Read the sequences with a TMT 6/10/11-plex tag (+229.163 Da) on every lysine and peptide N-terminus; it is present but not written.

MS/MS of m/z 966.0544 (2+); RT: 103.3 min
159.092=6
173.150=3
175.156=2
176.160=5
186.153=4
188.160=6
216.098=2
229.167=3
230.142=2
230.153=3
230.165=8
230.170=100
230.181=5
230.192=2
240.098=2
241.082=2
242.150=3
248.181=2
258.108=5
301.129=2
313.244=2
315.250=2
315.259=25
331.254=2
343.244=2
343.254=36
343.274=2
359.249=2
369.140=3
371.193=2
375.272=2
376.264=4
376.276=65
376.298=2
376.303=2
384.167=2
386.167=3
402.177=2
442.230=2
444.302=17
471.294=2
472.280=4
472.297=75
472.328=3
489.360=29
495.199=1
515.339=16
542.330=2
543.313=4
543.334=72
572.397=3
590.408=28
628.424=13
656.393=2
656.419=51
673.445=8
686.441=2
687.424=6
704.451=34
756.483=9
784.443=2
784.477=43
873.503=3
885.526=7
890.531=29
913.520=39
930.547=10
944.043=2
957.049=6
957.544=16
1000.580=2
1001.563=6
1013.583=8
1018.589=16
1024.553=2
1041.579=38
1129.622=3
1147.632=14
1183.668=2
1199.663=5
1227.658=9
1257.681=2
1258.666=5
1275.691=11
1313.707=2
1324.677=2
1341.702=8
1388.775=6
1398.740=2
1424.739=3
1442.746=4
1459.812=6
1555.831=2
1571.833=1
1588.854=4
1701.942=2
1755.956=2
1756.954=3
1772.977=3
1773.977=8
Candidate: LEALQEQWNTLK
How sure: very strong, 99%
Modifications: only the fixed ones | Calculated monoisotopic mass: 1930.0930 Da | Explained intensity: 88% | Protein match: Spectrin alpha chain (alpha-Spec, P13395) | Position in protein: 868-879 | Order not shown by the fragments: none
Fragment matches: 159.092 Imm-W | 216.098 int. NT | 230.170 tag ion | 240.098 int. QE-H2O | 242.150 int. LQ | 258.108 int. QE | 301.129 int. WN | 315.259 a1 | 343.254 b1 | 359.249 y1-NH3 | 371.193 int. LQE | 376.276 y1 | 384.167 int. WNT-H2O | 386.167 int. QEQ | 402.177 int. WNT | 442.230 int. EALQ | 444.302 a2 | 472.297 b2 | 472.328 y2-NH3 | 489.360 y2 | 515.339 a3 | 543.334 b3 | 572.397 y3-H2O | 590.408 y3 | 628.424 a4 | 656.419 b4 | 686.441 y4-H2O | 687.424 y4-NH3 | 704.451 y4 | 756.483 a5 | 784.477 b5 | 873.503 y5-NH3 | 885.526 a6 | 890.531 y5 | 913.520 b6 | 957.049 precursor-H2O++ | 957.544 precursor-NH3++ | 1000.580 y6-H2O | 1001.563 y6-NH3 | 1013.583 a7 | 1018.589 y6 | 1024.553 b7-NH3 | 1041.579 b7 | 1129.622 y7-H2O | 1147.632 y7 | 1199.663 a8 | 1227.658 b8 | 1257.681 y8-H2O | 1258.666 y8-NH3 | 1275.691 y8 | 1313.707 a9 | 1324.677 b9-NH3 | 1341.702 b9 | 1388.775 y9 | 1424.739 b10-H2O | 1442.746 b10 | 1459.812 y10 | 1555.831 b11 | 1571.833 y11-NH3 | 1588.854 y11

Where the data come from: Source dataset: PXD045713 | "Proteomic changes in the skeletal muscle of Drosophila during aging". Taxonomy: Drosophila melanogaster. enzyme=trypsin. Fragment spectra were generated by HCD and measured on Orbitrap Fusion.